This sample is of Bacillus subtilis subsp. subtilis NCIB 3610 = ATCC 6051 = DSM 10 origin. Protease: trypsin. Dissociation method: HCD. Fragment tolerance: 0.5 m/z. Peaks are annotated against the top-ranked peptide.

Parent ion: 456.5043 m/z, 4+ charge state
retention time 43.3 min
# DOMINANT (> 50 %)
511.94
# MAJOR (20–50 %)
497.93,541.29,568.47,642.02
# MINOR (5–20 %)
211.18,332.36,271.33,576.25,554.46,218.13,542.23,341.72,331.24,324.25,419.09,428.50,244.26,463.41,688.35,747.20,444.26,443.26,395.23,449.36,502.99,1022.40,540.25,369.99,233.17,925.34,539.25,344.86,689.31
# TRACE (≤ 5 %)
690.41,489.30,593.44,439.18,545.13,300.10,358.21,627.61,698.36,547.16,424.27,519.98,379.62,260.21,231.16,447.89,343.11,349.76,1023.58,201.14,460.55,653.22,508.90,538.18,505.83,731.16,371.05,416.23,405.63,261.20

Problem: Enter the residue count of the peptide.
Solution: It has 16 residues.

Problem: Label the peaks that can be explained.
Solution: y(2) = 218.13; y(5)^2 = 271.33; b(3) = 300.10; y(3) = 331.24; b(9)^3 = 341.72; a(4) = 419.09; b(11)^3 = 428.50; b(8)^2 = 443.26; y(4) = 444.26; y(9)^2 or b(13)^3 = 497.93; b(9)^2 = 511.94; y(5) = 541.29; y(5)+i = 542.23; b(10)^2 = 568.47; y(15)^3 = 576.25; b(11)^2 = 642.02; y(6) = 688.35; y(6)+i = 689.31; b(13)^2 = 747.20; b(9) = 1022.40; b(9)+i = 1023.58

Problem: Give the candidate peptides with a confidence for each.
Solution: PSDFQRPGHIFPLIAK
Certainty: 99%
Alternative assignments: nothing close